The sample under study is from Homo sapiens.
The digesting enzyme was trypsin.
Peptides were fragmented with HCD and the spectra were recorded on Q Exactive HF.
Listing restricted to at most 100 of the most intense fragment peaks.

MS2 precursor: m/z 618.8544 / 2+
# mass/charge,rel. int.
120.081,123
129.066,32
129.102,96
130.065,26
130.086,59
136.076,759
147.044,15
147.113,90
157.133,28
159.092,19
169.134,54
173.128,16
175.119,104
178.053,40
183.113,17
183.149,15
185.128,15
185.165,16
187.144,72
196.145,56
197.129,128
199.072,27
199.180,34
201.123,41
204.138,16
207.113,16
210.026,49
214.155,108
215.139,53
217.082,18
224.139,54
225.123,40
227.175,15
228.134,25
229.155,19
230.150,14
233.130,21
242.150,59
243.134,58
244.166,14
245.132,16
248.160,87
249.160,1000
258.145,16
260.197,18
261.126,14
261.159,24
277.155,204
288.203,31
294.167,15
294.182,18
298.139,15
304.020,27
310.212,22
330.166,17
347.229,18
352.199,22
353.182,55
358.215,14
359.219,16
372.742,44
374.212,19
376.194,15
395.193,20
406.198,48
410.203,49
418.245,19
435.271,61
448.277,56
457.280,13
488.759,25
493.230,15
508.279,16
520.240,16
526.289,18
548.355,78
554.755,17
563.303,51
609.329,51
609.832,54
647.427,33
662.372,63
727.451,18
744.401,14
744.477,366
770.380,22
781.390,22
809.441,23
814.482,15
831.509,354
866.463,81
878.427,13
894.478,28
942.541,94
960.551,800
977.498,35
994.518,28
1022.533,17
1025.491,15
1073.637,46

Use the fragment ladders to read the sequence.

The neutral mass is 1235.694 Da for the 2+ precursor at m/z 618.8544.

From the C-terminus, the y series, with water plus one proton (19.018) as its origin:
y1 175.119: +156.101 = R
y2 288.203: +113.084 = L/I
y3 435.271: +147.068 = F
y4 548.355: +113.084 = L/I
y5 647.427: +99.072 = V
y6 744.477: +97.050 = P
y7 831.509: +87.032 = S
y8 960.551: +129.042 = E
y9 1073.637: +113.086 = L/I
The whole peptide (MH+) lies 163.06 above the last y ion, matching Y

b series (read from the N-terminus; start 1.007, a proton):
b2 277.155: +276.148 = a gap (could be L/I + Y, in either order)
b3 406.198: +129.043 = E
b4 493.230: +87.032 = S

Assigned peptide YIESPVLFLR, theoretical mass 1235.691 Da. The ladders do not distinguish L from I.

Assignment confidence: firm, 99%
Assigned peaks: imm F at 120.081, imm Y at 136.076, internal PV-CO at 169.134, y1 at 175.119, internal PV at 197.129, internal ES-H2O at 199.072, internal IE-CO at 215.139, internal ES at 217.082, internal IE-H2O at 225.123, internal IE at 243.134, a2 at 249.160, internal LF at 261.159, b2 at 277.155, y2 at 288.203, internal PVL at 310.212, internal IES at 330.166, y6^2+ at 372.742, b3 at 406.198, y3-NH3 at 418.245, y3 at 435.271, internal PVLF at 457.280, b4 at 493.230, y4 at 548.355, y5 at 647.427, y6-NH3 at 727.451, y6 at 744.477, y7-NH3 at 814.482, y7 at 831.509, y8-H2O at 942.541, y8 at 960.551, y9 at 1073.637